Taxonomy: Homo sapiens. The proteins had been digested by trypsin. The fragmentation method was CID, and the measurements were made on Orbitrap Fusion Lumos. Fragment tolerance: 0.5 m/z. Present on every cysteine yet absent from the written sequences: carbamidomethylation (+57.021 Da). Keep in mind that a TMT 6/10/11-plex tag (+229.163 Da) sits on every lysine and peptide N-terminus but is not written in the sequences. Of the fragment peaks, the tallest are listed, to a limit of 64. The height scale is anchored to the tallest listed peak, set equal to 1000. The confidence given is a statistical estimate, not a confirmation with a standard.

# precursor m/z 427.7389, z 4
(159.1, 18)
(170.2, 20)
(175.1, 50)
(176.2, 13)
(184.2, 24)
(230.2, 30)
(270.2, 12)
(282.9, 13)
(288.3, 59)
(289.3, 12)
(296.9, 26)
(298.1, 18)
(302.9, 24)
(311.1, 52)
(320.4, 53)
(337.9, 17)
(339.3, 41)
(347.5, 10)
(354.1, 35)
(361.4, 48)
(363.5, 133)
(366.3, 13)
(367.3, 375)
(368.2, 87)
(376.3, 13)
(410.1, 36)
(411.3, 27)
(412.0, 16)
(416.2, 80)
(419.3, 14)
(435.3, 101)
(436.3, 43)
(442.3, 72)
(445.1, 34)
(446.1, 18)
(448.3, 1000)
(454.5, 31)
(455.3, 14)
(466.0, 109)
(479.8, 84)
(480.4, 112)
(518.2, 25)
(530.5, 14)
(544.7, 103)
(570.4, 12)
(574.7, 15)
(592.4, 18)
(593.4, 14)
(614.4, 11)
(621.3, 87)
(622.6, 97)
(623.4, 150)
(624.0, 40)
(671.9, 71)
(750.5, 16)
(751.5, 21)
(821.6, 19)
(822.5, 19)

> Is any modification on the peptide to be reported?
No, there is none to report.

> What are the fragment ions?
175.1 -> y1 +R | 288.3 -> y2 +L | 435.3 -> y3 +F | 621.3 -> y4 +W | 622.6 -> y9²⁺ | 448.3 -> y10³⁺ +P | 367.3 -> b1 +H | 184.2 -> b1²⁺ | 479.8 -> b6²⁺ | 544.7 -> b7²⁺ +E | 363.5 -> b7³⁺ | 339.3 -> a1 | 368.2 -> b1 13C

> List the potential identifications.
- HPPIFHEWFLR, 0.99

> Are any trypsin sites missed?
No.

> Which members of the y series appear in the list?
y1, y2, y3, y4, y9 and y10.

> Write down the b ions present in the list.
b1, b6 and b7.

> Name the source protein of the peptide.
Serine/threonine-protein kinase ATR (ATR, Q13535), residues 2432 to 2442.